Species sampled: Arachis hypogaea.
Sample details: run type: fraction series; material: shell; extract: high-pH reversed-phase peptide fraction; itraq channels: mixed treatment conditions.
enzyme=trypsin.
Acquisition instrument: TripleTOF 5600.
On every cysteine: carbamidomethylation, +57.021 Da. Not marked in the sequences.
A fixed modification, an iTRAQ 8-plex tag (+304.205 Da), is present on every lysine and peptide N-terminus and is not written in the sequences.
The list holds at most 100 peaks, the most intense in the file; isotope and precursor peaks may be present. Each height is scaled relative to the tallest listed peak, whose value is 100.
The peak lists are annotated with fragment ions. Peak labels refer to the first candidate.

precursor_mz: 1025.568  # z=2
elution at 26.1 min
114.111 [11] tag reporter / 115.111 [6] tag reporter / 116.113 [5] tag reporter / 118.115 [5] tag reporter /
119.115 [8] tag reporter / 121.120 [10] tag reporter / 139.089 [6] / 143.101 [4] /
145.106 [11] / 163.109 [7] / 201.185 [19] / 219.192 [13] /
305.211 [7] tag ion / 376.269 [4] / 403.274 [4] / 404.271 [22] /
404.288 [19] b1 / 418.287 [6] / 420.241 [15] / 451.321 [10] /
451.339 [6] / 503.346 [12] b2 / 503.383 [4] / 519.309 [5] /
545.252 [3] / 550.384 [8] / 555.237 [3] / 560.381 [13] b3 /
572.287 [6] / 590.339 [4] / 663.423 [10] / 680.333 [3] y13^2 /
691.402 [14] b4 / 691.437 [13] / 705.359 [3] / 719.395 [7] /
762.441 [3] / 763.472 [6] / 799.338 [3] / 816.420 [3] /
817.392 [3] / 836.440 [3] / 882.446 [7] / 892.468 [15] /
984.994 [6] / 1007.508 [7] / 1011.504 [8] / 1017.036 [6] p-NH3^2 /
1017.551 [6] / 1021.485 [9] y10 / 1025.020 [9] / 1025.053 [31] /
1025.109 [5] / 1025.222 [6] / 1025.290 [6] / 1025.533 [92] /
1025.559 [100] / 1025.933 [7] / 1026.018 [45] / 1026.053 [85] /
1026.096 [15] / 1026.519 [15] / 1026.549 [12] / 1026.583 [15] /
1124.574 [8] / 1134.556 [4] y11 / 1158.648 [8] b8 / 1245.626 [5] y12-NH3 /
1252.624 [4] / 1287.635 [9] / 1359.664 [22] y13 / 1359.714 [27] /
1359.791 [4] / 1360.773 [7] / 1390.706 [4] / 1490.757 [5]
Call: VVGMPQLEGSSALSNTR - 90%
Mods: only the fixed ones
Chemical formula: C79[13C]7H148N25[15N]O29S
Theoretical neutral mass: 2049.0831 Da
Backbone bonds with an ion: 7 of 16
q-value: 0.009
Neutral mass: 2049.121 Da